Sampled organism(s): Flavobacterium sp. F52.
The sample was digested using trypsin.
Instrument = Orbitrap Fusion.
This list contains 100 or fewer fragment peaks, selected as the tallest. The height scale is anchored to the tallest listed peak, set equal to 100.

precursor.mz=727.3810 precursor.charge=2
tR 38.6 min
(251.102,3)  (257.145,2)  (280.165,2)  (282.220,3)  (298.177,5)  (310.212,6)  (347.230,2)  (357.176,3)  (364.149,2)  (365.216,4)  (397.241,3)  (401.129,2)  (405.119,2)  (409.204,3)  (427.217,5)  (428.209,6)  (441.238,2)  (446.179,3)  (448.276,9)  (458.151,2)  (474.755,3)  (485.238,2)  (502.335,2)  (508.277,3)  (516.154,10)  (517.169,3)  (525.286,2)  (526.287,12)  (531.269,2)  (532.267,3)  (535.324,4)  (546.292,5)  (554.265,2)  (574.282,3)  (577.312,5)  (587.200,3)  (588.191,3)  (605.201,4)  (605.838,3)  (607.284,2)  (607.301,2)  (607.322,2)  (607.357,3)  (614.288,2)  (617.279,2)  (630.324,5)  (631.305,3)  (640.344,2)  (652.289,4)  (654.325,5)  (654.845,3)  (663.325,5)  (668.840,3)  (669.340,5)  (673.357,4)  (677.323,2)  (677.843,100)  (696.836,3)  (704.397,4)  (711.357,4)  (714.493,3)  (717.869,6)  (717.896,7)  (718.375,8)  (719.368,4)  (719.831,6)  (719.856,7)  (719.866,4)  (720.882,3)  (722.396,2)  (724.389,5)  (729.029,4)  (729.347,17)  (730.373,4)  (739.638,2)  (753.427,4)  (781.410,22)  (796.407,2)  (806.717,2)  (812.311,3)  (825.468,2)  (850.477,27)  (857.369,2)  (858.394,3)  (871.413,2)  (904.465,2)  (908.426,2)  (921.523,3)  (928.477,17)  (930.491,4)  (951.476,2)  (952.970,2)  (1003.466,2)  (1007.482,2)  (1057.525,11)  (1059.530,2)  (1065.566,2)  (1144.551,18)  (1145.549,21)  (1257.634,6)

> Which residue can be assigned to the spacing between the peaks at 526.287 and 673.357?
The step is 147.070; phenylalanine (F) has residue mass 147.068 and matches it.

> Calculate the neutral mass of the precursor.
(m/z − 1.00728) × 2 = 1452.747 Da.

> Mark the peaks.
677.843 y_12²⁺, 781.410 y_7, 1145.549 y_10 13C, 1144.551 y_10, 928.477 y_8, 526.287 b_5, 1057.525 y_9, 448.276 y_4, 718.375 prec-H2O²⁺, 1257.634 y_11, 310.212 b_3, 669.340 y_12-NH3²⁺, 724.389 y_6, 427.217 internal PISE, 298.177 internal PIS, 577.312 y_5, 673.357 b_6, 730.373 b_7, 574.282 internal PISEF, 508.277 b_5-H2O, 282.220 a_3, 397.241 b_4, 631.305 internal PISEFG, 668.840 y_12-H2O²⁺, 280.165 internal PIS-H2O, 364.149 internal SEF, 347.230 y_3

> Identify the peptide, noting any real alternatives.
1. VPISEFGFETISK 99%

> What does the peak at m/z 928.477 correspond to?
The peak at m/z 928.477 comes from y_8, that is, the last 8 residues (FGFETISK), charge 1+.

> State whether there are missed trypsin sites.
Zero.

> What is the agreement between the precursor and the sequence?
theoretical_mz=727.3823; error=-1.8 ppm.

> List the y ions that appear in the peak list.
y3, y4, y5, y6, y7, y8, y9, y10, y11 and y12.